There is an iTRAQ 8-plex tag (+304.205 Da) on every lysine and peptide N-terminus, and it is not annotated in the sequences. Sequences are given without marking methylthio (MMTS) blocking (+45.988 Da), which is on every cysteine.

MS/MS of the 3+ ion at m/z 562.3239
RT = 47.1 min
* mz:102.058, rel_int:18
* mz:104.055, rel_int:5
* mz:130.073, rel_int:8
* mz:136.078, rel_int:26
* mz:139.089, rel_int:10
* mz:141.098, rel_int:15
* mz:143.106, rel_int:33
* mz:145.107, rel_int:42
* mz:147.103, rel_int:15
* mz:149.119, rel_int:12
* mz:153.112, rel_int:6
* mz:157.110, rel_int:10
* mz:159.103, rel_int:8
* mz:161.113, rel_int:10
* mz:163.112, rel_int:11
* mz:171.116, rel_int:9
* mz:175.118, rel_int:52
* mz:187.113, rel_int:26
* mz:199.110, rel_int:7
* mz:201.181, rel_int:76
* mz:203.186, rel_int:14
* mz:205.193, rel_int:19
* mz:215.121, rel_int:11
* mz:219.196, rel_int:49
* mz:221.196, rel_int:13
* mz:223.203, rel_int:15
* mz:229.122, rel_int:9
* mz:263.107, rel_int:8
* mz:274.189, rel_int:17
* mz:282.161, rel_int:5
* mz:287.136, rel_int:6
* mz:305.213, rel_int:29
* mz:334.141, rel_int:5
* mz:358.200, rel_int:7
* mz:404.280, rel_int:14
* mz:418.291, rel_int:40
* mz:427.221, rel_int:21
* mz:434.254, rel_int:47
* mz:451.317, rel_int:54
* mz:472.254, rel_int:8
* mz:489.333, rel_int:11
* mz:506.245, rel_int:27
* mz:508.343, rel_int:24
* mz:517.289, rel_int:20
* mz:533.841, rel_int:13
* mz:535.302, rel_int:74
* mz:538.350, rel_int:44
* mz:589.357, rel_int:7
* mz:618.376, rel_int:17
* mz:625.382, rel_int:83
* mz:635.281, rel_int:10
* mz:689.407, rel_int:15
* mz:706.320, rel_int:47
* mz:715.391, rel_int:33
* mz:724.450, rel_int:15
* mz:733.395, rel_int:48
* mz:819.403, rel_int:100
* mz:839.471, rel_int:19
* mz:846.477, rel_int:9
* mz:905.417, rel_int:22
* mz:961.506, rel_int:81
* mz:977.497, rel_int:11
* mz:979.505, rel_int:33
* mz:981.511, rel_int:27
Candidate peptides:
* ETPTIDVSSK	near certain, 99%
Modifications: only the fixed ones | Intensity explained: 36% | Bonds covered: 8 of 9 | Precursor neutral mass: 1683.950 Da | Residues whose order the peaks leave open: P3-T4
Peak labels: {"intact tag": 305.213, "int. PTID": 427.221, "b1": 434.254, "y1": 451.317, "b2-H2O": 517.289, "b2": 535.302, "y2": 538.350, "y3": 625.382, "b4-H2O": 715.391, "y4": 724.450, "b4": 733.395, "y5": 839.471, "b5": 846.477, "b6": 961.506}

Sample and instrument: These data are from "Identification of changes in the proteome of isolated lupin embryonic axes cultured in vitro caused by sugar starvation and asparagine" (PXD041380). Species listed for the study: Lupinus albus and Lupinus mutabilis. Experimental condition: material: embryonic axes; time: 96 h in vitro culture; medium: Heller medium. Proteolytic enzyme: trypsin. The measurements were made on Q Exactive.